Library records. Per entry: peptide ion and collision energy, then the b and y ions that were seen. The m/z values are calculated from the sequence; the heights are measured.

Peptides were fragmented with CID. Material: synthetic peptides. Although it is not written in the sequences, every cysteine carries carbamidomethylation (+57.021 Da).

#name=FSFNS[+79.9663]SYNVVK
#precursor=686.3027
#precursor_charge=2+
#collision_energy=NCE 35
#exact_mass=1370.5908
569.252   999 "y9++"
622.356   430 "y5+"
459.293   360 "y4+"
612.768   330 "y10++"
990.429   290 "y8+"
246.181   280 "y2+"
709.388   230 "y6+"
496.219   210 "b4+"
876.386   210 "y7+"
1137.498   200 "y9+"
1126.424   170 "b9+"
1225.493   140 "b10+"
345.250   130 "y3+"
235.108   90 "b2+"
663.217   70 "b5+"
1224.530   70 "y10+"
355.198   50 "y6++"
913.313   50 "b7+"
1027.356   50 "b8+"
311.682   20 "y5++"
382.176   20 "b3+"
438.697   20 "y7++"

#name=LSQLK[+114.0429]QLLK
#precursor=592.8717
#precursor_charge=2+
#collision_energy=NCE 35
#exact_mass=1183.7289
536.330   999 "y8++"
743.477   619 "y5+"
1038.631   579 "b8+"
492.814   450 "y7++"
501.340   450 "y4+"
856.561   370 "y6+"
925.547   320 "b7+"
684.404   260 "b5+"
260.197   210 "y2+"
442.266   170 "b4+"
812.462   140 "b6+"
329.182   130 "b3+"
373.281   130 "y3+"
984.620   110 "y7+"
428.784   50 "y6++"
519.819   40 "b8++"
201.123   30 "b2+"
1071.652   30 "y8+"
372.242   20 "y5++"
406.735   20 "b6++"
463.277   20 "b7++"

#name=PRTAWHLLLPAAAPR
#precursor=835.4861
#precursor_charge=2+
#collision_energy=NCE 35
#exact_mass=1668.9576
582.336   999 "y6+"
1058.647   876 "y10+"
1088.636   862 "b9+"
808.504   835 "y8+"
921.588   780 "y9+"
1398.800   630 "b13+"
1416.811   602 "y13+"
628.867   520 "b11++"
695.420   506 "y7+"
1244.726   342 "y11+"
975.552   329 "b8+"
488.280   246 "b8++"
699.904   246 "b13++"
786.960   246 "y14++"
1315.763   233 "y12+"
544.822   219 "b9++"
749.384   205 "b6+"
1327.763   205 "b12+"
664.385   178 "b12++"
431.738   150 "b7++"
612.325   150 "b5+"
862.468   137 "b7+"
272.172   123 "y2+"
414.246   110 "y4+"
1495.853   110 "b14+"
1256.726   96 "b11+"
254.161   82 "b2+"
658.385   82 "y12++"
343.209   55 "y3+"
355.209   55 "b3+"
426.246   55 "b4+"
593.348   55 "b10++"
485.283   41 "y5+"
529.827   41 "y10++"
622.867   41 "y11++"
708.909   41 "y13++"
748.430   41 "b14++"
1185.689   27 "b10+"
461.298   14 "y9++"

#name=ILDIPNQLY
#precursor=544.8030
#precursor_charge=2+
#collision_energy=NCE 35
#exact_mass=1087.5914
634.320   999 "y5+"
907.525   959 "b8+"
455.286   839 "b4+"
182.081   609 "y1+"
794.441   519 "b7+"
295.165   370 "y2+"
342.202   150 "b3+"
552.339   70 "b5+"
666.382   60 "b6+"
227.175   50 "b2+"
537.267   50 "y4+"
423.224   40 "y3+"
747.404   40 "y6+"
862.430   40 "y7+"

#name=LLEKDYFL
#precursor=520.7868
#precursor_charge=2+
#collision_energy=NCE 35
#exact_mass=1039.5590
814.398   999 "y6+"
909.472   779 "b7+"
455.239   350 "b7++"
227.175   310 "b2+"
762.403   190 "b6+"
442.234   160 "y3+"
279.170   110 "y2+"
685.356   110 "y5+"
927.482   80 "y7+"
464.245   70 "y7++"
356.218   50 "b3+"
484.313   30 "b4+"
599.340   30 "b5+"

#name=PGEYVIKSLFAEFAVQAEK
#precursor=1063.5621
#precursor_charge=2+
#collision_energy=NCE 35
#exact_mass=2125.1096
1339.689   999 "y12+"
1139.573   673 "y10+"
1467.784   526 "y13+"
659.340   452 "b6+"
992.505   452 "y9+"
546.256   410 "b5+"
447.187   326 "b4+"
1252.657   326 "y11+"
1580.868   326 "y14+"
921.468   273 "y8+"
987.551   273 "b9+"
1134.619   273 "b10+"
787.435   263 "b7+"
792.425   263 "y7+"
1205.656   179 "b11+"
1334.699   179 "b12+"
1651.873   158 "b15+"
645.357   137 "y6+"
475.251   126 "y4+"
574.320   126 "y5+"
874.467   105 "b8+"
1481.767   105 "b13+"
1552.805   105 "b14+"
925.988   63 "b17++"
1679.937   63 "y15+"
347.193   53 "y3+"
1779.932   53 "b16+"
890.469   42 "b16++"
790.938   32 "y14++"
990.509   32 "b18++"
734.396   21 "y13++"
741.387   21 "b13++"
776.906   21 "b14++"
826.440   21 "b15++"
840.472   21 "y15++"
986.525   21 "y17++"
1015.036   21 "y18++"
1850.969   21 "b17+"

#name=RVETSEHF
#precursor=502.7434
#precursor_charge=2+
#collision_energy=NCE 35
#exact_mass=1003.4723
420.204   999 "b7++"
702.342   589 "b6+"
303.145   120 "y2+"
839.401   50 "b7+"
385.219   40 "b3+"
486.267   40 "b4+"
573.299   40 "b5+"
620.267   30 "y5+"
166.086   10 "y1+"

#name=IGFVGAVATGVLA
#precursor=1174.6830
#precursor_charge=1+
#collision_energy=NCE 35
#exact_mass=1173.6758
972.551   999 "b11+"
1085.635   809 "b12+"
873.483   220 "b10+"
715.414   130 "b8+"
816.461   90 "b9+"
531.314   20 "y6+"
644.377   20 "b7+"

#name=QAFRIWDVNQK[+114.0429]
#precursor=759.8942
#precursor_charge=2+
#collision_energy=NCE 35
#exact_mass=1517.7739
1016.531   999 "b8+"
503.272   829 "b4+"
917.463   649 "b7+"
717.353   609 "y5+"
802.436   559 "b6+"
602.326   490 "y4+"
1258.633   370 "b10+"
261.156   280 "y1+"
1130.574   280 "b9+"
616.357   250 "b5+"
389.214   220 "y2+"
903.432   200 "y6+"
660.346   100 "y9++"
629.820   60 "b10++"
695.865   50 "y10++"
586.812   40 "y8++"
1172.617   30 "y8+"
347.171   20 "b3+"
452.220   20 "y6++"
1319.686   20 "y9+"
359.180   10 "y5++"
565.791   10 "b9++"

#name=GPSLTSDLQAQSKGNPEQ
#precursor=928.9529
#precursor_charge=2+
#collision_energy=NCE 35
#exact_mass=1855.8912
1484.734   999 "b15+"
855.918   619 "b17++"
958.459   400 "y9+"
373.172   370 "y3+"
759.363   320 "y7+"
887.422   190 "y8+"
899.447   180 "b9+"
1313.670   170 "b13+"
1199.601   160 "y11+"
1314.628   160 "y12+"
1086.517   150 "y10+"
1098.543   140 "b11+"
1401.661   140 "y13+"
672.331   120 "y6+"
900.442   100 "y17++"
970.484   100 "b10+"
771.388   90 "b8+"
791.397   90 "b16++"
658.304   80 "b7+"
1502.708   80 "y14+"
1370.691   70 "b14+"
544.236   60 "y5+"
808.400   60 "y15++"
1185.575   60 "b12+"
355.198   40 "b4+"
742.871   40 "b15++"
851.916   40 "y16++"
487.215   30 "y4+"
456.245   20 "b5+"
543.277   20 "b6+"
701.334   20 "y13++"
1581.787   20 "b16+"
1710.829   20 "b17+"
685.849   10 "b14++"
751.858   10 "y14++"
1702.824   10 "y16+"

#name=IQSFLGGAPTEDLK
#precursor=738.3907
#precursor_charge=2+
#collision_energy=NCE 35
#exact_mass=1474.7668
887.447   999 "y9+"
1234.631   609 "y12+"
702.367   470 "y6+"
1000.531   340 "y10+"
830.425   330 "y8+"
774.414   170 "b8+"
589.334   160 "b5+"
1147.599   150 "y11+"
773.404   140 "y7+"
1216.584   100 "b12+"
242.150   80 "b2+"
646.356   80 "b6+"
476.250   70 "b4+"
703.377   70 "b7+"
1329.668   70 "b13+"
617.819   50 "y12++"
329.182   40 "b3+"
681.849   40 "y13++"
260.197   30 "y2+"
1101.557   30 "b11+"
375.224   20 "y3+"
387.206   20 "y7++"
504.266   20 "y4+"
444.227   10 "y9++"
972.515   10 "b10+"

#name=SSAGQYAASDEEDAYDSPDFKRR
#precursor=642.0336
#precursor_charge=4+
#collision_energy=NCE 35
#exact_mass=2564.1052
797.688   999 "y21+++"
685.328   689 "y11++"
610.603   649 "y15+++"
592.296   559 "y9++"
915.400   559 "y15++"
774.009   519 "y20+++"
950.919   450 "y16++"
627.815   380 "y10++"
871.884   370 "y14++"
749.850   350 "y12++"
712.315   300 "y18+++"
814.371   290 "y13++"
594.252   260 "b6+"
510.765   240 "y8++"
634.282   230 "y16+++"
453.251   200 "y7++"
657.961   160 "y17+++"
581.592   140 "y14+++"
665.289   140 "b7+"
736.326   120 "b8+"
606.383   110 "y4+"
431.188   100 "b5+"
755.001   90 "y19+++"
823.358   90 "b9+"
543.250   70 "y13+++"
1067.428   60 "b11+"
395.200   50 "y9+++"
500.236   50 "y12+++"
826.698   50 "y22+++"
986.438   50 "y17++"
303.695   40 "y4++"
409.735   30 "y6++"
418.879   30 "y10+++"
457.221   30 "y11+++"
721.410   30 "y5+"
938.385   30 "b10+"
241.142   20 "y5+++"
246.108   20 "b3+"
303.130   20 "b4+"
340.846   20 "y8+++"
818.463   20 "y6+"
905.495   20 "y7+"
1311.497   20 "b13+"
202.799   10 "y4+++"
1196.470   10 "b12+"
1382.534   10 "b14+"